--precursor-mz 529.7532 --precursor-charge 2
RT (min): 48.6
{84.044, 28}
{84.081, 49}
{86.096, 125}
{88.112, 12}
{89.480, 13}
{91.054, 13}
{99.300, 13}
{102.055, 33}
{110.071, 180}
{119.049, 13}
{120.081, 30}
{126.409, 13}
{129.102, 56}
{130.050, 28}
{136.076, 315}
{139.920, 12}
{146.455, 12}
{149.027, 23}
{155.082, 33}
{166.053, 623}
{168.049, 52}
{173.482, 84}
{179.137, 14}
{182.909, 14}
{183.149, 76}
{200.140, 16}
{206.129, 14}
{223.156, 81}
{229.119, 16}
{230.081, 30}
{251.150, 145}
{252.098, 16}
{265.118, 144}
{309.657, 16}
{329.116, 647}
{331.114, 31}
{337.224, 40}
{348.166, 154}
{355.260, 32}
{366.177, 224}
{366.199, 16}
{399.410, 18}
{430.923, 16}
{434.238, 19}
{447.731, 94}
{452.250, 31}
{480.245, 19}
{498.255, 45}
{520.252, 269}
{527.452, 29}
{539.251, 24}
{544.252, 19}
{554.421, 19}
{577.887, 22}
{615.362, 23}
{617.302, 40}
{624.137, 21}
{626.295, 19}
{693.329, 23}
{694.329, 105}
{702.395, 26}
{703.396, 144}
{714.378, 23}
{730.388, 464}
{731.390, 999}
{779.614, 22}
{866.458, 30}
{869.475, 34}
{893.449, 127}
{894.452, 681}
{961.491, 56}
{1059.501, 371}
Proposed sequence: HLDPGPIYM(+15.99) (high, 99%)
Mods: oxidation on M9
Chemical formula: C48H71N11O14S
Precursor error: +1.5 ppm
Source protein: Leucine-rich repeat-containing protein 42 (LRRC42, Q9Y546)
Species: Homo sapiens
Observed mass: 1057.492 Da
Order not fixed by the main ion series: H1-L2, P4-G5
Peaks accounted for: [(166.05, "y_1+"), (329.12, "y_2+"), (539.25, "y_4+"), (693.33, "y_6+"), (251.15, "b_2+"), (366.18, "b_3+"), (520.25, "b_5+"), (617.30, "b_6+"), (730.39, "b_7+"), (893.45, "b_8+"), (102.06, "y_1-CH4SO+"), (265.12, "y_2-CH4SO+"), (348.17, "b_3-H2O+"), (223.16, "a_2+"), (702.40, "a_7+"), (155.08, "internal-PG"), (229.12, "internal-LD"), (86.10, "imm(L/I)"), (110.07, "imm(H)"), (136.08, "imm(Y)")]

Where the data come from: Organism(s): Homo sapiens. Data were acquired on peptides that had not been treated with a protease. The instrument was Orbitrap Fusion.